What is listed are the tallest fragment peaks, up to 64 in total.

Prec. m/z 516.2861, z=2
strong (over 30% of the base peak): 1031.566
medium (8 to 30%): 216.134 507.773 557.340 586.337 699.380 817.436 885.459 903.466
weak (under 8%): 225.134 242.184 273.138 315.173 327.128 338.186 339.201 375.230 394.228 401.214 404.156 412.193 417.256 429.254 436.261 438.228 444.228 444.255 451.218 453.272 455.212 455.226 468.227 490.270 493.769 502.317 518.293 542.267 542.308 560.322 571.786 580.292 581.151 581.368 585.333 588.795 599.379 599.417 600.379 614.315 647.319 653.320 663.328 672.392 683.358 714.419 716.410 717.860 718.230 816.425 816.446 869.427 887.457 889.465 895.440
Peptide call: KSGQALNWK
P(correct): 99%
Mods: none; Formula: C46H74N14O13; Calculated mass: 1030.5560 Da; Mass error: +1.6 ppm; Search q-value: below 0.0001; Species: Brucella abortus; Neutral mass: 1030.558 Da; Stretches of unproven order: G3-Q4
What each peak is: b2 at 216.134 | b4 at 401.214 | b5-NH3 at 455.226 | parent-NH3++ at 507.773 | y4-H2O at 542.308 | a6 at 557.340 | y4 at 560.322 | b6 at 585.333 | b7 at 699.380 | y7 at 816.446 | b8 at 885.459 | y8 at 903.466 | parent at 1031.566

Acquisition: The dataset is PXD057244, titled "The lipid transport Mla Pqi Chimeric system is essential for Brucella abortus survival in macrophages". Sample: Brucella abortus. The sample: material: cell lysate; extract: Strep-tag affinity pull-down of MpcA (MagStrep XT beads). Cleaved with trypsin. Spectra from timsTOF Pro.